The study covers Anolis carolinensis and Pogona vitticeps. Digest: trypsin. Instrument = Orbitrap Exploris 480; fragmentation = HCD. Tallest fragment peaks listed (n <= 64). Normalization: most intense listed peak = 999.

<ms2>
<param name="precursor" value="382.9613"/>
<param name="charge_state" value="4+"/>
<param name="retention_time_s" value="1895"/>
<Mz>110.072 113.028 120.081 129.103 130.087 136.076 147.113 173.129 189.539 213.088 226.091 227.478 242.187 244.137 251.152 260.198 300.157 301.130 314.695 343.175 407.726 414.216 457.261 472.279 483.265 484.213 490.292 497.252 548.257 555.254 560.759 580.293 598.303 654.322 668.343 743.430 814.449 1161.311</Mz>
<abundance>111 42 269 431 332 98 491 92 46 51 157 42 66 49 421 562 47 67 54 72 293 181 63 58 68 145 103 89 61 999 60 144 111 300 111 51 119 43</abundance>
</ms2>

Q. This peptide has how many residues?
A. 13 residues.

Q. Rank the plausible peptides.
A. LHYTTVADRPDIK
Reliability: confident

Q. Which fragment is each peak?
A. imm(H) at 110.072, y1-H2O at 129.103, y1-NH3 at 130.087, imm(Y) at 136.076, y1 at 147.113, internal PD at 213.088, y2-H2O at 242.187, b2 at 251.152, y2 at 260.198, internal HY at 301.130, y5 2+ at 314.695, internal ADR at 343.175, y7 2+ at 407.726, b3 at 414.216, y8 2+ at 457.261, y4 at 472.279, b4-H2O at 497.252, b5-H2O at 598.303, y7 at 814.449

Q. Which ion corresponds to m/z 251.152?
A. Identity of m/z 251.152: b2 - the first 2 residues (LH), charge 1+.

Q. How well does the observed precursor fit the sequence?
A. Theoretical m/z = 382.9584, thus error = +7.5 ppm.

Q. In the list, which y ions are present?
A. y1, y2, y4, y5, y7 and y8.

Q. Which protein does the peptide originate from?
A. Nebulin isoform X1 (NEB, A0ABM5F1Q5, Pogona vitticeps), residues 6217 to 6229.